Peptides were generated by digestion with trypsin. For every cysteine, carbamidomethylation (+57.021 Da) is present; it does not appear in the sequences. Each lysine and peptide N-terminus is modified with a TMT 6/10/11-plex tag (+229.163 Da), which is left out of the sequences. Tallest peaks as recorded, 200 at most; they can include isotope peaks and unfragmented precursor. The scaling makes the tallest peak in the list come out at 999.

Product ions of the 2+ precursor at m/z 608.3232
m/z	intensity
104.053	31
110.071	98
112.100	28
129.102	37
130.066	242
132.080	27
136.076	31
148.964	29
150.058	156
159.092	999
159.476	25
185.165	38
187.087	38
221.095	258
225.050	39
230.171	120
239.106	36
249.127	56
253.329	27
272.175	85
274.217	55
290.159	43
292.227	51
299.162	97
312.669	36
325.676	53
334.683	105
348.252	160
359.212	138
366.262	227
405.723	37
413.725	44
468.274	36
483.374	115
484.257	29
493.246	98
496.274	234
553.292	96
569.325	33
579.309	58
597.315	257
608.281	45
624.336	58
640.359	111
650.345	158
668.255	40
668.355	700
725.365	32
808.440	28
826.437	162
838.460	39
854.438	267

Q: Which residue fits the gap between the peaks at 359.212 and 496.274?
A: Peak-to-peak difference 137.062; matches histidine (H), residue mass 137.059.

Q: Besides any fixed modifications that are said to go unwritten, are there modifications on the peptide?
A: No modifications to list.

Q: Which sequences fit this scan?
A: EHTAWLVM
Reliability: almost certain, 99%

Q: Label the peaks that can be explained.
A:
* 104.053 = imm(M)
* 110.071 = imm(H)
* 150.058 = y1
* 159.092 = imm(W)
* 230.171 = cleaved tag
* 249.127 = y2
* 325.676 = b4-H2O 2+
* 334.683 = b4 2+
* 359.212 = b1
* 468.274 = a2
* 484.257 = b6 2+
* 496.274 = b2
* 569.325 = a3
* 579.309 = b3-H2O
* 597.315 = b3
* 640.359 = a4
* 650.345 = b4-H2O
* 668.355 = b4
* 826.437 = a5
* 854.438 = b5

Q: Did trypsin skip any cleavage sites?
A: The peptide contains none.

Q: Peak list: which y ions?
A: y1 and y2.

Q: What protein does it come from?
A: Serine/threonine-protein kinase TAO1 (TAOK1, Q7L7X3), residues 98 to 105; it is shared, with other genes numbering 2.

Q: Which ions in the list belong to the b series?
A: b1, b2, b3, b4, b5 and b6.